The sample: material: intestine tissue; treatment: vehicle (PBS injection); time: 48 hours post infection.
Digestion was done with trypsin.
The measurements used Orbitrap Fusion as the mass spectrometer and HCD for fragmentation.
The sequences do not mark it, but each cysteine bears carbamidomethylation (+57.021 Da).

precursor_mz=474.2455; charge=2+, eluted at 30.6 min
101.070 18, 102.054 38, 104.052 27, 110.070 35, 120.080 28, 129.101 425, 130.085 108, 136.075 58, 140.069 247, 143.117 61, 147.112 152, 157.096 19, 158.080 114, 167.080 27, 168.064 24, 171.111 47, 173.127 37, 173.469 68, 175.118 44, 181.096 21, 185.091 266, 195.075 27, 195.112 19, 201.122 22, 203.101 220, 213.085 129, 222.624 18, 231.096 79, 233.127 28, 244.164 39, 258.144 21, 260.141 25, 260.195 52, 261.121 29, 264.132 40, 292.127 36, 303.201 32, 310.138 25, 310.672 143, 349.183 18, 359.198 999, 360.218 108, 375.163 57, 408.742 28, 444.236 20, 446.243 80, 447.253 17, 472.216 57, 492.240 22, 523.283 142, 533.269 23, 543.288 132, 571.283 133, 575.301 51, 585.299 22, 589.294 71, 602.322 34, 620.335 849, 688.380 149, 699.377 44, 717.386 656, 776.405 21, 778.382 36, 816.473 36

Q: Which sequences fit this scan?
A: ETPPYGGVK - 99%

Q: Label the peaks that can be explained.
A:
* 147.112 = y1
* 303.201 = y3
* 360.218 = y4
* 523.283 = y5
* 620.335 = y6
* 310.672 = y6++
* 717.386 = y7
* 359.198 = y7++
* 231.096 = b2
* 129.101 = y1-H2O
* 130.085 = y1-NH3
* 213.085 = b2-H2O
* 310.138 = b3-H2O
* 102.054 = a1
* 203.101 = a2
* 157.096 = int GV
* 195.112 = int PP
* 233.127 = int PY-CO
* 261.121 = int PY
* 375.163 = int PYGG
* 472.216 = int PPYGG
* 571.283 = int PPYGGV
* 136.075 = imm(Y)

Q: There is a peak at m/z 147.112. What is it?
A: m/z 147.112 represents y1, namely the last residue (K), charge 1+.